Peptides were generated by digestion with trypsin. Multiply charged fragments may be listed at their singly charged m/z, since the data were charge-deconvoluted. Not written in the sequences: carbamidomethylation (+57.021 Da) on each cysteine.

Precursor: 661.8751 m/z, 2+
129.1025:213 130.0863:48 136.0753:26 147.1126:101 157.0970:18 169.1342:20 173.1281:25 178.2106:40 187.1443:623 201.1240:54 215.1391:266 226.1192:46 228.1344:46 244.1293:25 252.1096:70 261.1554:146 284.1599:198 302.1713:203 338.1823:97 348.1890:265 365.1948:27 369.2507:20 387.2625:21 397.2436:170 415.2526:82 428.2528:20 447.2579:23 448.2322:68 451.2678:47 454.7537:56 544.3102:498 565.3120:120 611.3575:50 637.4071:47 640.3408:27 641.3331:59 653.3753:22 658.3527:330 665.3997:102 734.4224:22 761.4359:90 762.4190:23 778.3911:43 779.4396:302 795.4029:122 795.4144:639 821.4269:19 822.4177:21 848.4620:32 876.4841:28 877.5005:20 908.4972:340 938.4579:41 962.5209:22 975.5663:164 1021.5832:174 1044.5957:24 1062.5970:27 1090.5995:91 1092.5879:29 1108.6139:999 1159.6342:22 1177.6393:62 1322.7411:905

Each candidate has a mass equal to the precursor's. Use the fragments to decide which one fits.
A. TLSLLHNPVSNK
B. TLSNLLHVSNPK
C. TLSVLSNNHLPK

A. The b and y ions that match come to 19 for A, 8 for B and 6 for C.

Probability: 0.99
Annotation:
y1+	147.1126
y2+	261.1554
y3+	348.1890
y4+	447.2579
y5+	544.3102
y6+	658.3527
y7+	795.4144
y8+	908.4972
y8++	454.7537
y9+	1021.5832
y10+	1108.6139
y11++	611.3575
b2+	215.1391
b3+	302.1713
b4+	415.2526
b6+	665.3997
b7+	779.4396
b9+	975.5663
b10+	1062.5970
y1-H2O+	129.1025
y1-NH3+	130.0863
y2-NH3+	244.1293
y6-H2O+	640.3408
y6-NH3+	641.3331
y7-NH3+	778.3911
y10-H2O+	1090.5995
b3-H2O+	284.1599
b4-H2O+	397.2436
b7-H2O+	761.4359
b7-NH3+	762.4190
b10-H2O+	1044.5957
a2+	187.1443
a4+	387.2625
a6+	637.4071
parent+	1322.7411
internal LS-CO	173.1281
internal LS	201.1240
internal HN	252.1096
internal LHN	365.1948
internal HNPV	448.2322
internal SLLH	451.2678